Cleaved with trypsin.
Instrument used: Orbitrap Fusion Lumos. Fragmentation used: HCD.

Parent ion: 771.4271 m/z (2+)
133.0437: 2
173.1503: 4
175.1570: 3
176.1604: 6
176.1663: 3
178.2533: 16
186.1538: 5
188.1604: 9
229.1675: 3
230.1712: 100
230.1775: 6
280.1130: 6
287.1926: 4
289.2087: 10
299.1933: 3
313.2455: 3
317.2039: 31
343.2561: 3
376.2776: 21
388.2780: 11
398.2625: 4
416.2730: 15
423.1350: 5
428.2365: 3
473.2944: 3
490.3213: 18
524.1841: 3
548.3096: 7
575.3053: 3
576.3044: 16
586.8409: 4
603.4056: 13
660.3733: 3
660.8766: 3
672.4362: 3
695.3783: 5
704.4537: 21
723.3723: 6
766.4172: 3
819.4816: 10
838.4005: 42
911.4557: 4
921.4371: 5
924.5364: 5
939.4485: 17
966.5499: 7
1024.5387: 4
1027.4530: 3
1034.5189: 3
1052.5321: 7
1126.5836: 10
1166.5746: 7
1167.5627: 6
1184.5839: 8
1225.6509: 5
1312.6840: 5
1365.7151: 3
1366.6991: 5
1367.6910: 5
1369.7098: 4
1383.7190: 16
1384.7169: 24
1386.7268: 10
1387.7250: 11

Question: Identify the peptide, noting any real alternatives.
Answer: [TMT6plex]-SVC[Carbamidomethyl]FDTLNK[TMT6plex]
Reliability: very strong
Not ruled out: n/a

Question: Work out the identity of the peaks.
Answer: 133.04 is imm C(cam); 230.17 is intact tag; 289.21 is a1; 317.20 is b1; 376.28 is y1; 388.28 is a2; 398.26 is b2-H2O; 416.27 is b2; 423.14 is internal C[Carbamidomethyl]FD; 473.29 is y2-NH3; 490.32 is y2; 524.18 is internal C[Carbamidomethyl]FDT; 548.31 is a3; 576.30 is b3; 603.41 is y3; 695.38 is a4; 704.45 is y4; 723.37 is b4; 819.48 is y5; 838.40 is b5; 911.46 is a6; 921.44 is b6-H2O; 939.45 is b6; 966.55 is y6; 1024.54 is a7; 1034.52 is b7-H2O; 1052.53 is b7; 1126.58 is y7; 1166.57 is b8; 1225.65 is y8

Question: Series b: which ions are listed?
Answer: b1, b2, b3, b4, b5, b6, b7 and b8.